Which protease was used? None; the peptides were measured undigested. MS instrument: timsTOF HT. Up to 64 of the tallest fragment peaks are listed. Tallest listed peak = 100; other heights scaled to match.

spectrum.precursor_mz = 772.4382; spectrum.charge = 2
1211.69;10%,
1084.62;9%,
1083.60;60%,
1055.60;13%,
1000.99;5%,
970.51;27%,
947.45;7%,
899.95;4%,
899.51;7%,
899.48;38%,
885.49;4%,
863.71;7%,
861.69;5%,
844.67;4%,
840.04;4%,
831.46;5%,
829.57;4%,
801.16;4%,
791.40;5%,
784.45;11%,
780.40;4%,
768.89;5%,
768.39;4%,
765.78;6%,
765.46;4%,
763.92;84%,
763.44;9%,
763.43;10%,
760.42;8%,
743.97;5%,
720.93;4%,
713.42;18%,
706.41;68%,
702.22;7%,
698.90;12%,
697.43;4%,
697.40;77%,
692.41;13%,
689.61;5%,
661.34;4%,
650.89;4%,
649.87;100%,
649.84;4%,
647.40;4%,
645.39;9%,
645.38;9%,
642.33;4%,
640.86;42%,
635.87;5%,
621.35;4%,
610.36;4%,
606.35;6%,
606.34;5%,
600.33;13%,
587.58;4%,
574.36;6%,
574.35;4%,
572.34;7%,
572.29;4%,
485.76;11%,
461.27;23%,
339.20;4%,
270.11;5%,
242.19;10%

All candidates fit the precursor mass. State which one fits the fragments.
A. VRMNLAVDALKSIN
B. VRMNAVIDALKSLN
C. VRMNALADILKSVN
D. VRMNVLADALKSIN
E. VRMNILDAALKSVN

Answer: D
The b and y ions that match come to 13 for A, 14 for B, 2 for C, 16 for D and 1 for E.

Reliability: 99%
Peak assignments: 461.27 y4; 574.35 y5 +L; 645.39 y6 +A; 760.42 y7 +D; 831.46 y8 +A; 600.33 b5; 713.42 b6 +L; 784.45 b7 +A; 899.48 b8 +D; 970.51 b9 +A; 485.76 b9(2+); 1083.60 b10 +L; 1211.69 b11 +K; 606.35 b11(2+); 649.87 b12(2+) +S; 706.41 b13(2+) +I; 640.86 b12-18(2+); 697.40 b13-18(2+); 572.34 a5; 763.43 precursor-18(2+); 763.92 precursor-17(2+); 242.19 int. LK